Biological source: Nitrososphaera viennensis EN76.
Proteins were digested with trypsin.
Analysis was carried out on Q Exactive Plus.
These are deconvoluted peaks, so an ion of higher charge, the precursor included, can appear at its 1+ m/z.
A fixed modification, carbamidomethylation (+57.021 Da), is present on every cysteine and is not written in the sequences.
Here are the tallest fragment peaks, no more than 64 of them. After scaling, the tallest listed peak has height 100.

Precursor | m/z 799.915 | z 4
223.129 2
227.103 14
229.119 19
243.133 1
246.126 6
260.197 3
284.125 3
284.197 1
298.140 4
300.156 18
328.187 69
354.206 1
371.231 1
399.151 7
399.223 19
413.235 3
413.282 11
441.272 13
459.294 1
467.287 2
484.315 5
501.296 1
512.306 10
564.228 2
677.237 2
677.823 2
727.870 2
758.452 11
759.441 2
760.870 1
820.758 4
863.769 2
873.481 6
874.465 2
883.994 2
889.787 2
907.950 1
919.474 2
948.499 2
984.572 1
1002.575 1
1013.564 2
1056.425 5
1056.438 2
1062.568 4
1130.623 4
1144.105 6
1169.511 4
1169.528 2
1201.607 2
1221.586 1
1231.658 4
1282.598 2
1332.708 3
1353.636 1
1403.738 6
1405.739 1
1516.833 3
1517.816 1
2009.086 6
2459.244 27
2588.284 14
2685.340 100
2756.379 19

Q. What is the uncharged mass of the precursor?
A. That works out to 3195.631 Da: (m/z − 1.00728) × 4.

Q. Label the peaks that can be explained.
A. 2685.340 = y24; 328.187 = b3; 2459.244 = y22; 229.119 = internal-DI; 399.223 = internal-VDIA; 2756.379 = y25; 300.156 = internal-DIA; 2588.284 = y23; 227.103 = internal-PE; 441.272 = b4; 758.452 = y7; 512.306 = b5; 399.151 = internal-PEGD; 1144.105 = y20^2; 2009.086 = y18; 873.481 = y8; 1403.738 = y13; 484.315 = a5; 1231.658 = y11; 1062.568 = y19^2; 298.140 = internal-APE; 1130.623 = y10; 1332.708 = y12; 1516.833 = y14; 260.197 = y2; 284.125 = internal-PEG; 919.474 = y25^3; 1201.607 = y21^2; 883.994 = y16^2; 677.237 = internal-PEGDYD; 948.499 = y17^2; 243.133 = internal-IE; 459.294 = y4; 501.296 = y9^2; 371.231 = y3-NH3

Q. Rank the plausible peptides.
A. LVDIAPEGDYDIEHIIATTEKDGNKAQLK
Confidence: 98%

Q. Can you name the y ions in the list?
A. y2, y4, y7, y8, y9, y10, y11, y12, y13, y14, y16, y17, y18, y19, y20, y21, y22, y23, y24 and y25.

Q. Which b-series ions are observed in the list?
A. b3, b4 and b5.

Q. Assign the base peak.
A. Ion: y24. m/z: 2685.340. Corresponds to the last 24 residues (PEGDYDIEHIIATTEKDGNKAQLK), charge 1+.

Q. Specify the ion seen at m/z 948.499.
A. m/z: 948.499 | Ion: y17^2 | Description: the last 17 residues (EHIIATTEKDGNKAQLK), charge 2+